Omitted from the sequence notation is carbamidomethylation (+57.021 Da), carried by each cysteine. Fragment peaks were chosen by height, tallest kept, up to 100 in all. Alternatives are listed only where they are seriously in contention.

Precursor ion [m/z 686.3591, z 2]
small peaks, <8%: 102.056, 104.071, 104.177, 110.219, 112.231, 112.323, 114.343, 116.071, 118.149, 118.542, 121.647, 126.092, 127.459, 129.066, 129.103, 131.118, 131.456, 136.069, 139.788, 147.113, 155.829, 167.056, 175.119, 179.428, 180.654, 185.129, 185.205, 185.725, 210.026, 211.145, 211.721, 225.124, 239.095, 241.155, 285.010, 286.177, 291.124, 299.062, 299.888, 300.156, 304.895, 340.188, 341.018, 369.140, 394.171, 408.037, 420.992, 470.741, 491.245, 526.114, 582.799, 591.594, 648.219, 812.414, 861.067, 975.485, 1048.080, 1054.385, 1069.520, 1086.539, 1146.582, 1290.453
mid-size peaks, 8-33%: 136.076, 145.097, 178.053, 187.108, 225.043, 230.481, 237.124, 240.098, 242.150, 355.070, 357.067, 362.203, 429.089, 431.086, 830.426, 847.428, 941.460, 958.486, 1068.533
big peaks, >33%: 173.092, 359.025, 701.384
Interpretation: TAIQQEPLESGAK
Estimated probability: 0.99
Mods: none | Matched intensity: 38% | Cleavages seen: 8 of 12 | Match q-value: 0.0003 | From protein: YLP motif-containing protein 1 (Ylpm1, Q9R0I7) | Precursor neutral mass: 1370.704 Da | Order not fixed by the main ion series: T1-A2, P7-L8, S10-A12
Peaks accounted for: 102.06 = immonium E, 129.10 = y1-H2O, 145.10 = a2, 147.11 = y1, 173.09 = b2, 286.18 = b3, 340.19 = internal EPL, 362.20 = y4, 470.74 = y9-H2O²⁺, 491.25 = y5, 701.38 = y7, 812.41 = y8-H2O, 830.43 = y8, 941.46 = y9-NH3, 958.49 = y9, 1068.53 = y10-H2O, 1069.52 = y10-NH3, 1086.54 = y10

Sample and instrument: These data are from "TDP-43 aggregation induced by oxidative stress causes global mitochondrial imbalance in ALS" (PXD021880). The sample originates from Mus musculus. Enzyme: trypsin. Analysis was carried out on Q Exactive HF. Fragment peaks have been charge-reduced to 1+ wherever their charge could be determined.